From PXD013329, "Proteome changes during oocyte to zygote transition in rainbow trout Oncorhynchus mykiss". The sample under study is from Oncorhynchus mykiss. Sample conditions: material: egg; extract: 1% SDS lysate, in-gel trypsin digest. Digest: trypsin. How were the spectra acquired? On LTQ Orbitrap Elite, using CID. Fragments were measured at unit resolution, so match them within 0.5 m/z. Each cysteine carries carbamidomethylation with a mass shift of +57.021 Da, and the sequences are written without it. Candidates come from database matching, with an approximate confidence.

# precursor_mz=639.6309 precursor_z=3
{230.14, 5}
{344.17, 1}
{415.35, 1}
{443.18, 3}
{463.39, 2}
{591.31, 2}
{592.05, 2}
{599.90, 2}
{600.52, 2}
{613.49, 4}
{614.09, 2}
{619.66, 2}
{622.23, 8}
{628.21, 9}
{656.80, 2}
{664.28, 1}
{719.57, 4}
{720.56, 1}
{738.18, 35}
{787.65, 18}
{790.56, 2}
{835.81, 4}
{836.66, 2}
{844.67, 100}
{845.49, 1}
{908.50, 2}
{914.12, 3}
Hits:
- TQNVYELQEAGAQGVCK, carrying a sodium ion in place of a proton (+21.982 Da) at an undetermined site | fairly confident
Observed mass: 1915.871 Da
Explained peaks: 230.14: b2 | 443.18: b4 | 463.39: y4 | 591.31: y5 | 628.21: b11 2+ | 656.80: y12 2+ | 738.18: y13 2+ | 787.65: y14 2+ | 844.67: y15 2+